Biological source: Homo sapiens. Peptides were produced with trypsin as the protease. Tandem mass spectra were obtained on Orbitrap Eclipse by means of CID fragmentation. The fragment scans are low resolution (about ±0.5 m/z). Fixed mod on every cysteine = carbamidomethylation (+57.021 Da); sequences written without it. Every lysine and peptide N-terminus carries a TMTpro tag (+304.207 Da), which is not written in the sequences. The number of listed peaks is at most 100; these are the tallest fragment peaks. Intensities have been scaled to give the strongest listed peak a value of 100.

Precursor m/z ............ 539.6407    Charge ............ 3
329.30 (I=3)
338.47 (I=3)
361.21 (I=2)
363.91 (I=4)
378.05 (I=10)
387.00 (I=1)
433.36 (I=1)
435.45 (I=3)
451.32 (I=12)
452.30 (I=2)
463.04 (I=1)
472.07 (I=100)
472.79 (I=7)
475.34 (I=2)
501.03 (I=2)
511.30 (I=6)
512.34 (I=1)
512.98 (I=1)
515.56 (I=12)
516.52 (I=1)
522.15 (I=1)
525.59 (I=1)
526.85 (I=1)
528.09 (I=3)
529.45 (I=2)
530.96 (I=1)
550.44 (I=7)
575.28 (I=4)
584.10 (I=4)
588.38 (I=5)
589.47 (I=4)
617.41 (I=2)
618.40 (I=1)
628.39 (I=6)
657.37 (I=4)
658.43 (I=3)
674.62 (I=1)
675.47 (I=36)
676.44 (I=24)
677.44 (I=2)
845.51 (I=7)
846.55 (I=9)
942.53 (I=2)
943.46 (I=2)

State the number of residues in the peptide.
It contains 13 residues.

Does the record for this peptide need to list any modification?
No, none to report.

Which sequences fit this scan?
GLLSPPMGQSGLR (prob. 99%)

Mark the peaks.
617.41: y6, 845.51: y8, 472.07: y9(2+), 515.56: y10(2+), 588.38: b3, 675.47: b4, 435.45: b6(2+), 501.03: b7(2+), 529.45: b8(2+), 618.40: y6+i

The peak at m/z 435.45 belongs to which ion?
m/z 435.45 corresponds to b6(2+), i.e. the first 6 residues (GLLSPP), charge 2+.

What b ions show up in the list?
b3, b4, b6, b7 and b8.

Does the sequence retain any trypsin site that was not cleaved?
No.

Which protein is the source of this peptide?
B-cell CLL/lymphoma 9-like protein (BCL9L, Q86UU0), residues 747 to 759.